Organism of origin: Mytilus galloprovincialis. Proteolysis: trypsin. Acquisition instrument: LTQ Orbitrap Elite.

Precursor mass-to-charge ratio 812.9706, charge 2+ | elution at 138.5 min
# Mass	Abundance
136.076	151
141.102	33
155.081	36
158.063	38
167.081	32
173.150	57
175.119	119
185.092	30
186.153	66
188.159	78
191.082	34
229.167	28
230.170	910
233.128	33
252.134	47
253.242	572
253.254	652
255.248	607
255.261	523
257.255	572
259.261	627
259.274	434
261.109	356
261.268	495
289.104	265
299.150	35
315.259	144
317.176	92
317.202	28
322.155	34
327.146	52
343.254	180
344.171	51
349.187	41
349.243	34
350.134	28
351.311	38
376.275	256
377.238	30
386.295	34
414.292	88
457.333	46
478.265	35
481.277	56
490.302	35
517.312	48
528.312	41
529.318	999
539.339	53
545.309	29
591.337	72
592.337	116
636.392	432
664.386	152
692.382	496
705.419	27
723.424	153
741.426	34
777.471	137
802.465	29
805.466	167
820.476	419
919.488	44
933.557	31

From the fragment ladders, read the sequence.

For precursor m/z 812.9706 and charge 2+: neutral mass 1623.927 Da.

We read the y series from the C-terminus, starting from water plus a proton (19.018):
y1 376.275: +357.257 = K(+229.16)
y2 539.339: +163.064 = Y
y3 636.392: +97.053 = P
y4 723.424: +87.032 = S
y5 820.476: +97.052 = P
y6 933.557: +113.081 = L/I
The gap from the last y ion to the whole peptide (MH+) is 691.38, which corresponds to residues not identified by this step

b-ion series, N-terminus onward, starting at 1.007 (a proton):
b1 343.254: +342.247 = L/I with the terminal +229.16
b2 414.292: +71.038 = A
b3 529.318: +115.026 = D
b4 692.382: +163.064 = Y
b5 805.466: +113.084 = L/I

The peptide comes out as [TMT6plex]-LADYIPSPYK[TMT6plex], calculated mass 1623.928 Da. The mass differences alone cannot distinguish L from I.

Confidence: 99%
Peak labels:
376.28 → y1+
539.34 → y2+
636.39 → y3+
723.42 → y4+
820.48 → y5+
933.56 → y6+
343.25 → b1+
414.29 → b2+
529.32 → b3+
692.38 → b4+
805.47 → b5+
705.42 → y4-H2O+
802.47 → y5-H2O+
315.26 → a1+
386.30 → a2+
664.39 → a4+
777.47 → a5+
350.13 → int ADY
136.08 → imm(Y)
230.17 → tag ion